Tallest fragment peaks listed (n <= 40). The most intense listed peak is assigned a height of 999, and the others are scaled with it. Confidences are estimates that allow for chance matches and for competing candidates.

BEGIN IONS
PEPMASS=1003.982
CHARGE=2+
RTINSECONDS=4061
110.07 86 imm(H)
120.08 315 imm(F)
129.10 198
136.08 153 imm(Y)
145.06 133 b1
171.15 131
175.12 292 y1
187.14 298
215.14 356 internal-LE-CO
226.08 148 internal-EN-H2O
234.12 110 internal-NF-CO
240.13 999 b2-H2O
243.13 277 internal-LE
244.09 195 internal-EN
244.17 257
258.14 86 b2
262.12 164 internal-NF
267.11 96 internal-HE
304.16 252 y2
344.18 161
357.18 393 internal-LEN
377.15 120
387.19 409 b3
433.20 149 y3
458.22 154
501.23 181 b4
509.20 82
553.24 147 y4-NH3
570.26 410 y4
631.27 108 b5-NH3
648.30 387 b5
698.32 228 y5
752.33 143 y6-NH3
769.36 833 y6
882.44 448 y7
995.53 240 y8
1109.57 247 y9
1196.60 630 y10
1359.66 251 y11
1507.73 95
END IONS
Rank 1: [+43.0058]-TLENFYSNLIAQHEER (almost certain)
Mods: carbamylation on the N-terminus; Molecular formula: C87H131N25O30; Share of listed intensity explained: 86%; Backbone bonds with an ion: 15 of 15; From protein: Serine/threonine-protein kinase 38 (STK38, Q15208); Location: 26-41; Neutral mass: 2005.949 Da

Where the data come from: The sample was prepared from Homo sapiens. These are HCD spectra.